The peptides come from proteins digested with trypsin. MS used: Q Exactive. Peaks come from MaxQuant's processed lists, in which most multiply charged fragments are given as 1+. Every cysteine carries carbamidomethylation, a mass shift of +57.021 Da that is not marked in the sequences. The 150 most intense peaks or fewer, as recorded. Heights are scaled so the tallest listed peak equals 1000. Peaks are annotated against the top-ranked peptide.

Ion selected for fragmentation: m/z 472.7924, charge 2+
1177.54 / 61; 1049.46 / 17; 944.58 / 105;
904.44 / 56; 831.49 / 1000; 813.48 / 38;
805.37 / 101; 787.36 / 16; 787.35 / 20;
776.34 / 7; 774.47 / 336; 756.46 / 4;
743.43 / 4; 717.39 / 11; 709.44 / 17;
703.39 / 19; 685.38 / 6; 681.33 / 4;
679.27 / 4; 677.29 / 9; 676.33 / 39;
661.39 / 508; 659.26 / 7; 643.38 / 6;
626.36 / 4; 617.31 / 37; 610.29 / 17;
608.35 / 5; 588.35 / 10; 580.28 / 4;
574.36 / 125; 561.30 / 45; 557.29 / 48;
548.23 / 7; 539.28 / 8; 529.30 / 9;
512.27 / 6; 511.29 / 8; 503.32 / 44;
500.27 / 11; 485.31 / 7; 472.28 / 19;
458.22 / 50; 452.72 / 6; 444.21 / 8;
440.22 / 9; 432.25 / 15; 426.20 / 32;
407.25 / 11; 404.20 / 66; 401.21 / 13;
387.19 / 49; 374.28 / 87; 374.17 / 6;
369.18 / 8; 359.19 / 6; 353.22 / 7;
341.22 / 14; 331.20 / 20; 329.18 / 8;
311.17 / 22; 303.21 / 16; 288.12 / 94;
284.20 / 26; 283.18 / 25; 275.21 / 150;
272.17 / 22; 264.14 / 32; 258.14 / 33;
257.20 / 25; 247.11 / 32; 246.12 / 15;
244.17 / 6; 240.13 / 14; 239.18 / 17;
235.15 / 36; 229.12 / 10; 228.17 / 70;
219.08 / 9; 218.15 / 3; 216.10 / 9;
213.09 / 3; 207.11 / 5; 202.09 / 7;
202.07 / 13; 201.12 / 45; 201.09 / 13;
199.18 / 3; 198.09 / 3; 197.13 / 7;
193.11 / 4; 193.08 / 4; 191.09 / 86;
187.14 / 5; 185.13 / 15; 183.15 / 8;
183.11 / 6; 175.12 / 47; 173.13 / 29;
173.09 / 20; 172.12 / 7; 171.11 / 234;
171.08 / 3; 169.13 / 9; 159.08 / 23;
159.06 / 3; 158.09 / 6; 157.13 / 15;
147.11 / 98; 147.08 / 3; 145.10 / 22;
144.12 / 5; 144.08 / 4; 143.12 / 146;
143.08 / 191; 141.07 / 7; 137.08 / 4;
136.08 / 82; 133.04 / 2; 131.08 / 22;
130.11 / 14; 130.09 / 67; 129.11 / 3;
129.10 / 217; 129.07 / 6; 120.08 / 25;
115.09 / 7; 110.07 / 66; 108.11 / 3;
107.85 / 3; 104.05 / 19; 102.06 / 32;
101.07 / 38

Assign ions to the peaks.
| m/z | ion |
|---|---|
| 147.11 | y(1) |
| 275.21 | y(2) |
| 374.28 | y(3) |
| 503.32 | y(4) |
| 574.36 | y(5) |
| 661.39 | y(6) |
| 331.20 | y(6)^2+ |
| 774.47 | y(7) |
| 831.49 | y(8) |
| 171.11 | b(2) |
| 284.20 | b(3) |
| 129.10 | y(1)-H2O |
| 130.09 | y(1)-NH3 |
| 257.20 | y(2)-H2O |
| 485.31 | y(4)-H2O |
| 643.38 | y(6)-H2O |
| 756.46 | y(7)-H2O |
| 813.48 | y(8)-H2O |
| 407.25 | y(8)-H2O^2+ |
| 353.22 | b(4)-H2O |
| 143.12 | a(2) |
| 944.58 | prec |
| 131.08 | internal-SA-CO |
| 141.07 | internal-SA-H2O |
| 159.08 | internal-SA |
| 173.09 | internal-AE-CO |
| 173.13 | internal-LS-CO |
| 183.11 | internal-LS-H2O |
| 201.09 | internal-AE |
| 201.12 | internal-LS |
| 228.17 | internal-VK |
| 229.12 | internal-EV |
| 240.13 | internal-GLS-H2O |
| 258.14 | internal-GLS |
| 288.12 | internal-SAE |
| 329.18 | internal-GLSA |
| 387.19 | internal-SAEV |
| 401.21 | internal-LSAE |
| 102.06 | immonium E |
| 130.11 | y(1)-H2O isotope |
| 144.12 | a(2) isotope |
| 172.12 | b(2) isotope |

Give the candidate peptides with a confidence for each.
IGLSAEVKK
Estimated confidence: 99%

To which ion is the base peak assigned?
Ion y(8) is the peak at m/z 831.49: the last 8 residues (GLSAEVKK), charge 1+.